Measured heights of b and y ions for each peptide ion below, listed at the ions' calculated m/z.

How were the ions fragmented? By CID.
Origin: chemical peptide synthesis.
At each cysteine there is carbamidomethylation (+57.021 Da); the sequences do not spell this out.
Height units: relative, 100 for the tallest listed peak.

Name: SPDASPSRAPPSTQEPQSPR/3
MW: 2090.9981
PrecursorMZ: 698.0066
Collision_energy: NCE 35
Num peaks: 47
244.1348 1 y4²⁺
272.1717 3 y2
292.6612 5 y5²⁺
300.1190 9 b3
357.1825 1 y6²⁺
359.2037 6 y3
371.1561 13 b4
399.6907 1 b8²⁺
421.2118 2 y7²⁺
435.2092 2 b9²⁺
458.1881 21 b5
471.7356 3 y8²⁺
483.7356 9 b10²⁺
487.2623 2 y4
532.2620 4 b11²⁺
555.2409 1 b6
563.7780 1 y10²⁺
575.7780 4 b12²⁺
584.3151 60 y5
612.3044 48 y11²⁺
626.3018 6 b13²⁺
642.2729 1 b7
647.8229 7 y12²⁺
690.3311 9 b14²⁺
713.3577 14 y6
725.8735 2 y13²⁺
754.8524 43 b15²⁺
769.3895 6 y14²⁺
798.3741 6 b8
841.4163 10 y7
861.4319 100 y16²⁺
867.4081 3 b17²⁺
869.4112 25 b9
942.4639 5 y8
954.4639 42 y18²⁺
959.4505 1 b19²⁺
966.4639 1 b10
1002.9903 1 y19²⁺
1029.4960 4 y9
1063.5167 2 b11
1126.5487 9 y10
1150.5487 3 b12
1223.6014 3 y11
1251.5964 2 b13
1294.6385 1 y12
1379.6550 1 b14
1508.6976 2 b15

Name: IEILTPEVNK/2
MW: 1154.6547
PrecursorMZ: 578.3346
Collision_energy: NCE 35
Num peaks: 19
243.1339 53 b2
261.1557 5 y2
344.1872 1 y6²⁺
356.2180 43 b3
360.2242 4 y3
457.2713 16 y8²⁺
469.3021 33 b4
489.2667 1 y4
521.7926 5 y9²⁺
570.3497 35 b5
586.3195 60 y5
667.4025 1 b6
687.3672 83 y6
796.4451 2 b7
800.4512 66 y7
895.5135 6 b8
913.5353 100 y8
1009.5565 6 b9
1042.5779 2 y9

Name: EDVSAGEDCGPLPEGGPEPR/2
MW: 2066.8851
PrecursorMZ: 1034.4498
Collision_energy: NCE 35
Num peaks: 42
344.1452 1 b3
401.2143 1 y3
431.1772 1 b4
498.2671 5 y4
502.2144 1 b5
524.7747 1 y10²⁺
553.2855 1 y11²⁺
555.2885 5 y5
559.2358 1 b6
612.3100 25 y6
633.3008 1 y12²⁺
688.2784 3 b7
690.8143 1 y13²⁺
741.3526 2 y7
755.3356 1 y14²⁺
783.8463 5 y15²⁺
803.3054 6 b8
819.3649 10 y16²⁺
838.4053 100 y8
862.8809 21 y17²⁺
912.4150 8 y18²⁺
951.4894 2 y9
963.3360 6 b9
1020.3575 3 b10
1048.5422 10 y10
1105.5636 21 y11
1117.4103 1 b11
1230.4943 32 b12
1265.5942 13 y12
1327.5471 1 b13
1380.6212 14 y13
1456.5897 10 b14
1509.6638 3 y14
1513.6111 3 b15
1566.6853 11 y15
1570.6326 2 b16
1637.7224 2 y16
1667.6853 1 b17
1724.7544 1 y17
1796.7279 5 b18
1823.8229 1 y18
1893.7808 1 b19

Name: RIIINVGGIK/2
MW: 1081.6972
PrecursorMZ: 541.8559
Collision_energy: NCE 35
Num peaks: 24
237.1577 1 y5²⁺
260.1969 7 y2
270.1924 2 b2
294.1792 1 y6²⁺
305.7054 1 b5²⁺
317.2183 10 y3
355.2396 11 b6²⁺
374.2398 22 y4
383.7503 16 b7²⁺
407.2633 1 y8²⁺
412.2610 4 b8²⁺
463.8053 1 y9²⁺
468.8031 6 b9²⁺
473.3082 10 y5
496.3606 14 b4
587.3511 11 y6
610.4035 31 b5
700.4352 9 y7
709.4719 22 b6
766.4934 24 b7
813.5193 11 y8
823.5148 100 b8
926.6033 17 y9
936.5989 86 b9

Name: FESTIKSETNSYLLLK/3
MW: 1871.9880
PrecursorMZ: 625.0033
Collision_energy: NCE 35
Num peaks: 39
187.1441 1 y3²⁺
260.1969 1 y2
277.1183 11 b2
325.2178 1 y5²⁺
364.1503 1 b3
368.7338 1 y6²⁺
373.2809 1 y3
397.2082 1 b7²⁺
425.7553 1 y7²⁺
461.7295 1 b8²⁺
465.1980 1 b4
476.2791 2 y8²⁺
486.3650 1 y4
512.2533 2 b9²⁺
569.2748 2 b10²⁺
578.2820 2 b5
584.3164 2 y10²⁺
648.3639 4 y11²⁺
649.4283 3 y5
694.3224 1 b12²⁺
704.9059 5 y12²⁺
706.3770 2 b6
736.4603 4 y6
750.8644 1 b13²⁺
755.4298 7 y13²⁺
793.4091 1 b7
798.9458 100 y14²⁺
807.4065 2 b14²⁺
850.5033 3 y7
863.4671 7 y15²⁺
863.9485 7 b15²⁺
922.4517 1 b8
951.5510 1 y8
1023.4993 1 b9
1080.5935 1 y9
1137.5422 1 b10
1167.6256 1 y10
1224.5742 1 b11
1295.7206 1 y11

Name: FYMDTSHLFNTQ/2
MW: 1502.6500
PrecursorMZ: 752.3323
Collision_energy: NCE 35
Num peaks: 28
248.1241 19 y2
311.1390 19 b2
362.1670 22 y3
380.1928 1 y6²⁺
423.7089 1 y7²⁺
442.1795 4 b3
474.2327 3 y8²⁺
498.2182 1 b8²⁺
509.2354 10 y4
557.2064 13 b4
597.2664 16 y10²⁺
622.3195 14 y5
628.7739 6 b10²⁺
658.2542 9 b5
678.7981 14 y11²⁺
679.2977 52 b11²⁺
745.2861 1 b6
759.3784 4 y6
846.4105 12 y7
882.3451 13 b7
947.4581 13 y8
995.4291 29 b8
1062.4851 20 y9
1142.4976 100 b9
1193.5255 27 y10
1256.5405 58 b10
1356.5889 4 y11
1357.5881 42 b11

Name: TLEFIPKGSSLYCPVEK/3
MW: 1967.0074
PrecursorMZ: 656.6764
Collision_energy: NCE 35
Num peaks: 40
188.1155 1 y3²⁺
215.1390 6 b2
276.1554 1 y2
316.6573 1 y5²⁺
344.1816 5 b3
375.2238 1 y3
398.1889 2 y6²⁺
415.2445 1 b7²⁺
454.7310 1 y7²⁺
472.2766 2 y4
491.2500 2 b4
498.2469 1 y8²⁺
530.7873 1 b10²⁺
570.2737 3 y10²⁺
587.3293 3 b11²⁺
604.3341 5 b5
632.3073 8 y5
634.3212 2 y11²⁺
668.8610 1 b12²⁺
682.8476 18 y12²⁺
701.3868 1 b6
739.3896 8 y13²⁺
748.8763 1 b13²⁺
795.3705 9 y6
797.4027 2 b14²⁺
812.9238 35 y14²⁺
829.4818 1 b7
846.9369 1 b15²⁺
877.4451 100 y15²⁺
886.5033 1 b8
908.4546 1 y7
933.9871 1 y16²⁺
973.5353 1 b9
995.4866 1 y8
1060.5674 1 b10
1082.5187 1 y9
1139.5402 1 y10
1173.6514 1 b11
1336.7147 1 b12
1496.7454 1 b13

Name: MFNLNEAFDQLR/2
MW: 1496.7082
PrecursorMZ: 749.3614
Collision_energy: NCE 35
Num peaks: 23
279.1162 8 b2
288.2030 8 y2
375.2007 4 y6²⁺
393.1591 29 b3
416.2616 28 y3
496.7434 1 y8²⁺
506.2432 18 b4
531.2885 58 y4
553.2855 1 y9²⁺
610.3069 17 y10²⁺
620.2861 15 b5
678.3569 63 y5
683.8411 14 y11²⁺
820.3658 12 b7
878.4366 48 y7
967.4342 14 b8
992.4796 100 y8
1082.4612 11 b9
1105.5636 26 y9
1210.5198 7 b10
1219.6066 34 y10
1323.6038 13 b11
1366.6750 2 y11

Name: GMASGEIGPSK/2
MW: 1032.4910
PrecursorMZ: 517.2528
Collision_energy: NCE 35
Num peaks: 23
147.1128 1 y1
189.0692 26 b2
234.1448 2 y2
251.1552 1 y5²⁺
260.1064 17 b3
331.1976 23 y3
344.1872 1 y7²⁺
347.1384 16 b4
387.7032 1 y8²⁺
388.2191 56 y4
404.1598 7 b5
423.2218 40 y9²⁺
488.7420 6 y10²⁺
501.3031 25 y5
533.2025 8 b6
630.3457 11 y6
646.2865 31 b7
687.3672 51 y7
703.3079 16 b8
774.3992 73 y8
800.3607 2 b9
845.4363 100 y9
887.3928 8 b10

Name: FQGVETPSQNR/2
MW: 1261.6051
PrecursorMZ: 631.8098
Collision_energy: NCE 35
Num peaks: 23
276.1343 34 b2
289.1619 2 y2
301.1562 2 y5²⁺
333.1557 15 b3
416.2014 2 y7²⁺
417.2205 3 y3
432.2242 25 b4
465.7356 1 y8²⁺
494.2463 3 y9²⁺
504.2525 4 y4
558.2756 9 y10²⁺
561.2667 21 b5
601.3052 88 y5
662.3144 17 b6
702.3529 56 y6
759.3672 1 b7
831.3955 91 y7
846.3992 1 b8
930.4639 10 y8
974.4578 2 b9
987.4854 100 y9
1088.5007 2 b10
1115.5439 1 y10

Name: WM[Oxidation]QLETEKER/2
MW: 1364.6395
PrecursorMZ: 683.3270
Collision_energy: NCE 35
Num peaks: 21
304.1616 13 y2
334.1220 29 b2
396.1983 2 y6²⁺
432.2565 28 y3
452.7404 3 y7²⁺
462.1806 10 b3
516.7697 18 y8²⁺
561.2991 11 y4
575.2646 13 b4
590.2874 33 y9²⁺
596.2712 7 b9²⁺
662.3468 46 y5
704.3073 6 b5
791.3893 54 y6
805.3549 3 b6
904.4734 46 y7
934.3975 10 b7
1032.5320 100 y8
1062.4924 5 b8
1179.5674 3 y9
1191.5350 12 b9

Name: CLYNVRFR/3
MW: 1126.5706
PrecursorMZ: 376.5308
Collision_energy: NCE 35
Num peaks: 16
175.1190 1 y1
239.6479 1 y3²⁺
274.1220 4 b2
289.1821 2 y4²⁺
322.1874 1 y2
346.2036 10 y5²⁺
403.7025 1 b6²⁺
427.7352 100 y6²⁺
437.1853 1 b3
477.2367 1 b7²⁺
478.2885 1 y3
484.2773 14 y7²⁺
551.2283 1 b4
577.3569 1 y4
650.2966 1 b5
806.3978 1 b6

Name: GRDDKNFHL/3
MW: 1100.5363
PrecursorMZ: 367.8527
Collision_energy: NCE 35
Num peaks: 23
132.1019 5 y1
165.0820 1 b3²⁺
208.6183 1 y3²⁺
214.1299 2 b2
222.5955 1 b4²⁺
269.1608 9 y2
286.6430 2 b5²⁺
329.1568 76 b3
329.6872 76 y5²⁺
343.6645 3 b6²⁺
387.2007 100 y6²⁺
416.2292 6 y3
417.1987 4 b7²⁺
444.1837 14 b4
485.7281 74 b8²⁺
522.7647 1 y8²⁺
530.2722 15 y4
572.2787 4 b5
658.3671 1 y5
686.3217 1 b6
773.3940 1 y6
833.3900 1 b7
888.4210 1 y7